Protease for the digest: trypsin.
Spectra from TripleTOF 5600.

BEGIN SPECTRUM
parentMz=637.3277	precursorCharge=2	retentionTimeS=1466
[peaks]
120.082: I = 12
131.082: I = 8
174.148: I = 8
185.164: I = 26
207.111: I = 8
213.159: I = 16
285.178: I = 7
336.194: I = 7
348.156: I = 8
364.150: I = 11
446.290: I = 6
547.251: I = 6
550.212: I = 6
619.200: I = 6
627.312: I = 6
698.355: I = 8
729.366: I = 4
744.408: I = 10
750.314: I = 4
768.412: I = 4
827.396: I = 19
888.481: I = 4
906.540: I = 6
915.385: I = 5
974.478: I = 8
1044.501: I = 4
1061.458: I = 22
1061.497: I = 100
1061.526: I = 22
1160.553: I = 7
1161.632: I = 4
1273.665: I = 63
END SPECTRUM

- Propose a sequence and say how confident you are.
  IVSFEAFDAFK
Conf.: secure, 99%

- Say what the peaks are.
  y9 = 1061.497; a2 = 185.164; y7 = 827.396; b2 = 213.159; imm. F = 120.082; int. SFE = 364.150; y8 = 974.478; int. FEA = 348.156; y6 = 698.355; y10 = 1160.553; y5 = 627.312

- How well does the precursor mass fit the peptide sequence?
  The deviation from the calculated m/z of 637.3268 is +1.4 ppm.

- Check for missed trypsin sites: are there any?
  Missed cleavages: none.